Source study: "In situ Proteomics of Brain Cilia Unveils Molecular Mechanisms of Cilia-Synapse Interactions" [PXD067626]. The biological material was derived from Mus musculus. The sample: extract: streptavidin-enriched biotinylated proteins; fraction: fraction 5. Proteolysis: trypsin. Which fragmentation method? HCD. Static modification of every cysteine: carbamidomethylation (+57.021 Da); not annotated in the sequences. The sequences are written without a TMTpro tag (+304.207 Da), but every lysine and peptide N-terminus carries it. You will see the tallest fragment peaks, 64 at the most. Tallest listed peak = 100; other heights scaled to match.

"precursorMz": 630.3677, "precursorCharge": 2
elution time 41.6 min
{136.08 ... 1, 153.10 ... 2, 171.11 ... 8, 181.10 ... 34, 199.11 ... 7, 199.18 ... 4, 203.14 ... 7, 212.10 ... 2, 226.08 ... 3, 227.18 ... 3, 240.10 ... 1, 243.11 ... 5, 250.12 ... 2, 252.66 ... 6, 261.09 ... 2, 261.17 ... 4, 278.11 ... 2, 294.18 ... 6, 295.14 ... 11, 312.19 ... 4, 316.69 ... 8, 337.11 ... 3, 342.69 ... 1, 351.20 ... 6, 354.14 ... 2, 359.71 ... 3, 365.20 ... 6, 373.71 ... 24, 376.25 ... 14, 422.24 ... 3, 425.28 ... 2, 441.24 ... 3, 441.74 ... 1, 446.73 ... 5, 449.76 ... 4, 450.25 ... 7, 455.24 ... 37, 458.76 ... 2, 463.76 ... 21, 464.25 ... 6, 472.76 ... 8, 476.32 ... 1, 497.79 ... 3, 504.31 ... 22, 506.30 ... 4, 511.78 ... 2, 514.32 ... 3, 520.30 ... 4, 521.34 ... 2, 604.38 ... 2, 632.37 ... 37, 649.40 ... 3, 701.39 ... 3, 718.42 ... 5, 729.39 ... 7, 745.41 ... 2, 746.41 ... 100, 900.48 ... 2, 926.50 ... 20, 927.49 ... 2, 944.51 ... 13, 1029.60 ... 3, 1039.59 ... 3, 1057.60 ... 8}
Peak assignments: 203.14 y2, 514.32 y5, 376.25 b1, 504.31 b2, 632.37 b3, 746.41 b4, 944.51 b6, 1057.60 b7, 729.39 b4-NH3, 926.50 b6-H2O, 927.49 b6-NH3, 1039.59 b7-H2O, 476.32 a2, 604.38 a3, 718.42 a4, 1029.60 a7, 171.11 int PT-CO, 181.10 int PT-H2O, 199.11 int PT, 199.18 int LL-CO, 212.10 int NP, 227.18 int LL, 243.11 int QN, 294.18 int PTL-H2O, 312.19 int PTL, 425.28 int PTLL
Top hit: AQQNPTLLA (0.99)
Modified residues: only the fixed ones | Share of listed intensity explained: 61% | Bond coverage: 6 of 8 | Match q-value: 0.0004 | Protein match: Dystrobrevin alpha (Dtna, Q9D2N4) | Protein positions: 505-513 | Taxon: Mus musculus | Neutral mass: 1258.721 Da | Peptide ends: one end was not made by the enzyme